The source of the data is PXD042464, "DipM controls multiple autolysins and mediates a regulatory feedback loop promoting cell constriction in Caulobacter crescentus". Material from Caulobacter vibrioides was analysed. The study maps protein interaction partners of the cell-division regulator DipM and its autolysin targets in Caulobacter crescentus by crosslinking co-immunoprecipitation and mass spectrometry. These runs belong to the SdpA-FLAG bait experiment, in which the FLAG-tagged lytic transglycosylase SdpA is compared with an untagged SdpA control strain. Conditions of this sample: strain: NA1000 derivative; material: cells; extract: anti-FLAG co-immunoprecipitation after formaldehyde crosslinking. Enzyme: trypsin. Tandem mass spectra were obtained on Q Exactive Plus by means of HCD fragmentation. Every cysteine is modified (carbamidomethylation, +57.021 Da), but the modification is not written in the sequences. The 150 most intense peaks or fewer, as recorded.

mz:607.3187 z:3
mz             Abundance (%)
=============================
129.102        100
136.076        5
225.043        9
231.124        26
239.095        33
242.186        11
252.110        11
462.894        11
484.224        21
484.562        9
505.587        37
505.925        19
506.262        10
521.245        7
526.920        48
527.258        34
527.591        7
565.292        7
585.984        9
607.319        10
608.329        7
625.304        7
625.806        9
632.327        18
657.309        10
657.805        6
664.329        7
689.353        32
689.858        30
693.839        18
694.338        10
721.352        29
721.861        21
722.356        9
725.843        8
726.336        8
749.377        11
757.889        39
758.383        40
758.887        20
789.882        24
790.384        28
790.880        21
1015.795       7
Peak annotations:
ion	m/z
y1-H2O	129.102
imm. Y	136.076
b2	242.186
precursor-CH4SO^3	585.984
precursor^3	607.319
y11^2	664.329
y12-CH4SO^2	689.353
y12-CH4SO^2+i	689.858
y12^2	721.352
y13-CH4SO^2	757.889
y13^2	789.882
y13^2+i	790.384
y13^2+2i	790.880
Likeliest peptide: LKHNFGM(ox)ARPEGYRK (confidence 60%); else other (confidence 40%)
Observed mass: 1818.934 Da